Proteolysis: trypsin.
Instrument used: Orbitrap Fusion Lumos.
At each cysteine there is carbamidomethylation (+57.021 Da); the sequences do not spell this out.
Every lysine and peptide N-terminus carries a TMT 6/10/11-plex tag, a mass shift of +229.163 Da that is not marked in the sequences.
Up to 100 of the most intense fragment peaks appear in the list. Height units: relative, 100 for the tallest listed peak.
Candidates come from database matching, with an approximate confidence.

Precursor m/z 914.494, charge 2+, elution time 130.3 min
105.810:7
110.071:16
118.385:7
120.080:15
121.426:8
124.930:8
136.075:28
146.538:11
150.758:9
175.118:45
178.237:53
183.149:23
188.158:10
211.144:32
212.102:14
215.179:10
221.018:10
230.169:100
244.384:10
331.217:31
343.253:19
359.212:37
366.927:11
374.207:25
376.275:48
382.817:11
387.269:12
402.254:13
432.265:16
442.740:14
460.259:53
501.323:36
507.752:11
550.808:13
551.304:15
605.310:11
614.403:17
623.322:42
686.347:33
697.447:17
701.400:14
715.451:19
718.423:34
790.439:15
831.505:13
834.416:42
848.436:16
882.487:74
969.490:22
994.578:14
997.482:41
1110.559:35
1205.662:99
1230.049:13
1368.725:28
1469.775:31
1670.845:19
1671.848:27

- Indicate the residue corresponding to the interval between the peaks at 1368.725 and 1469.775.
  The residue mass of threonine (T) is 101.048, which matches the gap of 101.050.

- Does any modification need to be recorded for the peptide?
  Modifications to report: none.

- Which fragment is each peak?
  whole tag (230.17), y10 (1205.66), b2 (460.26), y1 (175.12), b3 (623.32), b5 (834.42), b6 (997.48), b1 (359.21), b7 (1110.56), y6 (718.42), LP internal (211.14), y12 (1469.78), a1 (331.22), Y immonium (136.08), y11 (1368.73), YLP internal (374.21), LP-CO internal (183.15), a6 (969.49), a2 (432.27), PN internal (212.10), y6-NH3 (701.40), y7 (831.51), b3-H2O (605.31)

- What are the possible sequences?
  ETYPNYLPLYVAR [very high]